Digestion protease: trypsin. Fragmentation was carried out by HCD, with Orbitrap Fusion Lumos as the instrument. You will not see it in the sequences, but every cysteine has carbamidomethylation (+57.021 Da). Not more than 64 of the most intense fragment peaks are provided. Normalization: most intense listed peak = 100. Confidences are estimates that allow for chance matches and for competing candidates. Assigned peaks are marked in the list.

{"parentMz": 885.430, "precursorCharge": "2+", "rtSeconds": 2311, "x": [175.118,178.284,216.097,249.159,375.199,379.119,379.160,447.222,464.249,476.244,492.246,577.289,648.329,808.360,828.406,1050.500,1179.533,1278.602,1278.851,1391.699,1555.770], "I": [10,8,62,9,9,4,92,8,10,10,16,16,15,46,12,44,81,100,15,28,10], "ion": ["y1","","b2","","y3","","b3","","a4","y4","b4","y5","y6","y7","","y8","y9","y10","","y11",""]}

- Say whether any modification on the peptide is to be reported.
  Yep: a diglycine remnant of ubiquitin on K7.

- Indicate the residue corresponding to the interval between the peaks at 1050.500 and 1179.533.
  The interval measures 129.033 and matches glutamate (E), residue mass 129.043.

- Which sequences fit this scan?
  TNYIVEK[+114.0429]CATTAER
P(correct): 0.99

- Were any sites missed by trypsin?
  The peptide contains none.

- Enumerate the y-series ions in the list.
  y1, y3, y4, y5, y6, y7, y8, y9, y10 and y11.

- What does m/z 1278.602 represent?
  It is y10 at m/z 1278.602: the last 10 residues (VEKCATTAER), charge 1+.